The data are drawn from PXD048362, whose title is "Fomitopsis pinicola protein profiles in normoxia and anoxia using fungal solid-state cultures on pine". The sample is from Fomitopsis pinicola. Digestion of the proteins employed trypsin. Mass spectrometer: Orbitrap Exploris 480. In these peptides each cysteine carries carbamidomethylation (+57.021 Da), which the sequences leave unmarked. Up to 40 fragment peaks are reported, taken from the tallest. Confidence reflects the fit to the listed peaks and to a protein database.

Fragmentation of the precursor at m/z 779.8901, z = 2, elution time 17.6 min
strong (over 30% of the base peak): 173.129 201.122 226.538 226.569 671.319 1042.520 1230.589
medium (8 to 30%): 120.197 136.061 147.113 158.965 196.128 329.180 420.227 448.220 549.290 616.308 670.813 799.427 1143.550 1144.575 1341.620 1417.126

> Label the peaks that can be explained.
[(147.113, "y1 +K"), (549.290, "y5"), (799.427, "y7 +HL"), (1042.520, "y10 +GGE"), (1143.550, "y11 +T"), (1230.589, "y12 +S"), (201.122, "b2 +SL"), (329.180, "b3 +Q"), (1341.620, "y13-NH3"), (670.813, "y13-H2O^2"), (671.319, "y13-NH3^2"), (173.129, "a2")]

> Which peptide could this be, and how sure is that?
SLQSTGGEHLATTEK (0.99)

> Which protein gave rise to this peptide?
Sugar phosphate phosphatase (FOMPIDRAFT_1116265, S8EET3, Fomitopsis schrenkii), residues 235 to 249.

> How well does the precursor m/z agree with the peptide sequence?
Calculated m/z: 779.8890; error: +1.4 ppm.

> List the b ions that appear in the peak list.
b2 and b3.

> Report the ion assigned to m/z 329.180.
Ion: b3. m/z: 329.180. Corresponds to the first 3 residues (SLQ), charge 1+.